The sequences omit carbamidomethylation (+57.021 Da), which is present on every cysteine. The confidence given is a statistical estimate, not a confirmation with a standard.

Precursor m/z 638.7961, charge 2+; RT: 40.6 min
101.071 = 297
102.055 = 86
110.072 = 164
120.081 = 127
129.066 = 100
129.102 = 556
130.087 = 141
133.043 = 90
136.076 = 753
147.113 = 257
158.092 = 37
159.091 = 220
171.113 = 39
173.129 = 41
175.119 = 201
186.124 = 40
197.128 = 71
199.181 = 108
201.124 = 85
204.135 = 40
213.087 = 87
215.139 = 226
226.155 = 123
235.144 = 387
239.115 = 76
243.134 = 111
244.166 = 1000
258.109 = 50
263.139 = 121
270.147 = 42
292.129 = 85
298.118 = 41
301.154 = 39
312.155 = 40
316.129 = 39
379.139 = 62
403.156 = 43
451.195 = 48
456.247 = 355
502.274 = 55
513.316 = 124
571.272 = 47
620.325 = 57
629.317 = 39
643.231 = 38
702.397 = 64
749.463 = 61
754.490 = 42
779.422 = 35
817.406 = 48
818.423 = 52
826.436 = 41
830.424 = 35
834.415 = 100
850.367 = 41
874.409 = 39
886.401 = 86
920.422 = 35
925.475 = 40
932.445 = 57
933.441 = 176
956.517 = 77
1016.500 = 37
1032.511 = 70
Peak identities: immonium Q (101.071); immonium E (102.055); y1-18 (129.102); y1-17 (130.087); immonium Y (136.076); y1 (147.113); immonium W (159.091); int. DP (213.087); y2-18 (226.155); a2 (235.144); y2 (244.166); b2 (263.139); int. YQ (292.129); int. WE-18 (298.118); int. WE (316.129); y4 (456.247); y5 (571.272); y7 (886.401)
Hits:
  VYQWEDPDPK (0.99)
Modified residues: none; Mass error: +0.4 ppm; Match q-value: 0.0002; Residues whose order the peaks leave open: V1-Y2, W4-E5, P7-D8

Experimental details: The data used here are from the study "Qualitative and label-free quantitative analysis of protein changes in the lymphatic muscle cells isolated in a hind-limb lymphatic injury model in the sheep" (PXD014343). Taxonomy: Ovis aries. In a sheep model of lymphatic injury, one of two parallel hind-limb lymphatic collecting vessels was ligated while the contralateral limb served as internal control. Lymphatic muscle cells were grown out from remodeled and control vessels, pooled by leg of origin across three sheep, and compared by label-free bottom-up proteomics to assess mitochondrial dysfunction and oxidative stress. The proteins were cleaved with trypsin. Spectra were acquired on Q Exactive.